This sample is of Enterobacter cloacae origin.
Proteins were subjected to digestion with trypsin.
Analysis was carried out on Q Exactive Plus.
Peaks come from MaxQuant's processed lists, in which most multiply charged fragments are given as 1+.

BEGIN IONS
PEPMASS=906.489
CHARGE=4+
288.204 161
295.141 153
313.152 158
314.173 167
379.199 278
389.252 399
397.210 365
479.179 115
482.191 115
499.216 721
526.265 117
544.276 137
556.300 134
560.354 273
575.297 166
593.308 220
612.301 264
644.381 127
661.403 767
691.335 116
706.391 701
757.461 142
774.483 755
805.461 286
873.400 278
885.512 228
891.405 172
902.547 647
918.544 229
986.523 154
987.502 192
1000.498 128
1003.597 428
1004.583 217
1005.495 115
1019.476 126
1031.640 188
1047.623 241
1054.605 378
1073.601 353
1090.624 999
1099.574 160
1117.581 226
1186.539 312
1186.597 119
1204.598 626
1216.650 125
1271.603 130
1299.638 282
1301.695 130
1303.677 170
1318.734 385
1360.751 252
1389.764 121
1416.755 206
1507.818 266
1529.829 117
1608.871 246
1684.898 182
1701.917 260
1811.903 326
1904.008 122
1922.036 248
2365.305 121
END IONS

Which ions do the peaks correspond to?
y2 at 288.20 | y3 at 389.25 | y4 at 560.35 | y5 at 661.40 | y6 at 774.48 | y7 at 902.55 | y8 at 1003.60 | y9 at 1090.62 | y11 at 1318.73 | y12 at 1389.76 | y15 at 1701.92 | b3 at 314.17 | b8 at 891.41 | b10 at 1117.58 | b11 at 1216.65 | b18 at 1922.04 | y5-NH3 at 644.38 | y6-NH3 at 757.46 | y7-NH3 at 885.51 | y9-NH3 at 1073.60 | y11-NH3 at 1301.70 | y15-NH3 at 1684.90 | b4-H2O at 397.21 | b5-H2O at 544.28 | b8-H2O at 873.40 | b10-H2O at 1099.57 | b18-H2O at 1904.01 | PNT-H2O internal at 295.14 | PNT internal at 313.15 | TFDD internal at 479.18 | PNTAD internal at 499.22 | PAHSTV internal at 593.31 | PNTADL internal at 612.30

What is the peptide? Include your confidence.
1) EALTFDDVLLVPAHSTVLPNTADLSTQLTK[Carbamyl]TIR	0.90

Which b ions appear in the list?
b3, b8, b10, b11 and b18.

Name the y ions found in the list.
y2, y3, y4, y5, y6, y7, y8, y9, y11, y12 and y15.